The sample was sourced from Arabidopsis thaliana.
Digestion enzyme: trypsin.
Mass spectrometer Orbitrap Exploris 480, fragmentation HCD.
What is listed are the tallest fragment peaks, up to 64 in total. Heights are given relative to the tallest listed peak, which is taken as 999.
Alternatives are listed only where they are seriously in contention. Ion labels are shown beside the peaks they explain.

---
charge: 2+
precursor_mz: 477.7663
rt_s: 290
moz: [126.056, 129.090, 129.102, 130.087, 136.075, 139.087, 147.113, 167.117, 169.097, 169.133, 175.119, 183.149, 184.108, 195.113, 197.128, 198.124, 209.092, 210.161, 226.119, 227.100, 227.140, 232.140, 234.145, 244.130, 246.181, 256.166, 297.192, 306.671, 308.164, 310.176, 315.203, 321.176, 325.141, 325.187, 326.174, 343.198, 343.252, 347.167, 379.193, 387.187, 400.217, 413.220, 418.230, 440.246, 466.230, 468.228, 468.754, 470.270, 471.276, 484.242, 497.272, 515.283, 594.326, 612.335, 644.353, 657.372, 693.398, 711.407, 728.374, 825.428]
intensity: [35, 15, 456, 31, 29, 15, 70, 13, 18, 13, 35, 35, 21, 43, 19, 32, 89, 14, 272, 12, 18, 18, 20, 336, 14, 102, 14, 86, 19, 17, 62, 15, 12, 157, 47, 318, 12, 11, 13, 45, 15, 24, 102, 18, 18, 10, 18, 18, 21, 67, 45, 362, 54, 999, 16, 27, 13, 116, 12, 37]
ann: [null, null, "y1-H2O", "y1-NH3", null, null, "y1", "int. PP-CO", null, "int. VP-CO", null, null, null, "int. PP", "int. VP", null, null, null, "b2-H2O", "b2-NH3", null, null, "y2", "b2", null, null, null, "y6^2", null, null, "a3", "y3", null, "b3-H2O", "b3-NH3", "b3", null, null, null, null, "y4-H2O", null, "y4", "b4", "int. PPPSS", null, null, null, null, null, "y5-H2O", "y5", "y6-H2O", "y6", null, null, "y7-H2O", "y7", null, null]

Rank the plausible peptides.
DKVPPPSSK (99%)

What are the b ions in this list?
b2, b3 and b4.

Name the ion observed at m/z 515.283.
m/z 515.283 is due to y5, that is, the last 5 residues (PPSSK), charge 1+.